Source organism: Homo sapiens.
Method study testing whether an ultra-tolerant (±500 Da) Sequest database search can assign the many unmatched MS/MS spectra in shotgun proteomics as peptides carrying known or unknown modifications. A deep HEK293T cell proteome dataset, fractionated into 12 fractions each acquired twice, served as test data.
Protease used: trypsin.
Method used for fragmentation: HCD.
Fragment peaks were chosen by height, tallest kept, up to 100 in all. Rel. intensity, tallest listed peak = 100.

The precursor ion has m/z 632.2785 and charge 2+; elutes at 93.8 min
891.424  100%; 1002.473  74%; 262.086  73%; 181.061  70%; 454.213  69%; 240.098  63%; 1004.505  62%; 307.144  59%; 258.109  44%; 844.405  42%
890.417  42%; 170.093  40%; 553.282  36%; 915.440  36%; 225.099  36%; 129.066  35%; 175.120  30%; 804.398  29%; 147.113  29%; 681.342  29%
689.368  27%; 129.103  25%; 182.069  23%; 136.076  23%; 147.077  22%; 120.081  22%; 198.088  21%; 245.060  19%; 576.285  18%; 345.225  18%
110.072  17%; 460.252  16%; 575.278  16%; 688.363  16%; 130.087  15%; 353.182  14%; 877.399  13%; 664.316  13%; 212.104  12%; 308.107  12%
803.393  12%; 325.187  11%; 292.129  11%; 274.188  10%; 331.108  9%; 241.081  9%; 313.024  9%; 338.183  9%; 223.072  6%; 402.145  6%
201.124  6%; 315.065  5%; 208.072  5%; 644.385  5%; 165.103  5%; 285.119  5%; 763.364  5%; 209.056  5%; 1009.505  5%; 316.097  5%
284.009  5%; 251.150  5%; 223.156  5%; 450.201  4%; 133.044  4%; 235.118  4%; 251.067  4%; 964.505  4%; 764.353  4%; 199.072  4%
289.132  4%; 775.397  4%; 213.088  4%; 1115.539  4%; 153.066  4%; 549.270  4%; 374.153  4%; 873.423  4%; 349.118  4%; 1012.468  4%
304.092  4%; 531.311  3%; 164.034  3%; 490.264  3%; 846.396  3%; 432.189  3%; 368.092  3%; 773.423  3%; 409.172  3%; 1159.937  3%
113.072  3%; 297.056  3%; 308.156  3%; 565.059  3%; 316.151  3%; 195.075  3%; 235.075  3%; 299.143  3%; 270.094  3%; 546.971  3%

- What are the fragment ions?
  147.113 (y1); 307.144 (y2); 454.213 (y3); 553.282 (y4); 681.342 (y5); 844.405 (y6); 915.440 (y7); 1002.473 (y8); 262.086 (b2); 349.118 (b3); 129.103 (y1-H2O); 130.087 (y1-NH3); 289.132 (y2-H2O); 664.316 (y5-NH3); 198.088 (b2-CH4SO); 245.060 (b2-NH3); 285.119 (b3-CH4SO); 331.108 (b3-H2O); 402.145 (b4-H2O); 450.201 (internal-SAYQ); 120.081 (immonium F); 133.044 (immonium C(cam)); 136.076 (immonium Y)

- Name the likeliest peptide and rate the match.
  {"NM(+15.99)SAYQVFC(+57.02)K": "near certain"}